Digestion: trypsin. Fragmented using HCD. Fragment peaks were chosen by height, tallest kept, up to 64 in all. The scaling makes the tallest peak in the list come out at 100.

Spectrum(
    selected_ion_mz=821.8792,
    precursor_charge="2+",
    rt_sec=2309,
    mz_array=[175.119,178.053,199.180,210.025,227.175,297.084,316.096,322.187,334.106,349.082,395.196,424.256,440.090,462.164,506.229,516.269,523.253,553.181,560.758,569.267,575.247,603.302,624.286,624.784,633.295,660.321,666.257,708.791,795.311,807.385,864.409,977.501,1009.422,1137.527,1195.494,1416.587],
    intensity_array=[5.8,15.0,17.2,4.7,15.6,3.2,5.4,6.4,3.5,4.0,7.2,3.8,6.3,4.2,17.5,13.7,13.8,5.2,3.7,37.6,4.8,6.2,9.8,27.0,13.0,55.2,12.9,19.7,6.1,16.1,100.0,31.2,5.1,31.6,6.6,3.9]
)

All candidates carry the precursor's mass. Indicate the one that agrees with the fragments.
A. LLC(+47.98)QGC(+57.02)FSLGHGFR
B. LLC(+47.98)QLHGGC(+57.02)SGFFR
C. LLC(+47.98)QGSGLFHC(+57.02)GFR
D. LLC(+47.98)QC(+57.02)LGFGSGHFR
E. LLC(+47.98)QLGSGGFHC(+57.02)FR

Answer: D
Match counts for b and y ions: 10 for A, 9 for B, 9 for C, 16 for D and 9 for E.

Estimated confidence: 0.90
Peaks accounted for: y_1 = 175.119, a_2 = 199.180, b_2 = 227.175, y_2 = 322.187, y_7-H2O++ = 395.196, int C(+47.98)QC(+57.02) = 440.090, b_4 = 506.229, y_4 = 516.269, y_10-NH3++ = 560.758, y_10++ = 569.267, y_5 = 603.302, y_11-H2O++ = 624.286, y_11-NH3++ = 624.784, y_11++ = 633.295, y_6 = 660.321, b_5 = 666.257, y_12++ = 708.791, y_7 = 807.385, y_8 = 864.409, y_9 = 977.501, y_10 = 1137.527, y_12 = 1416.587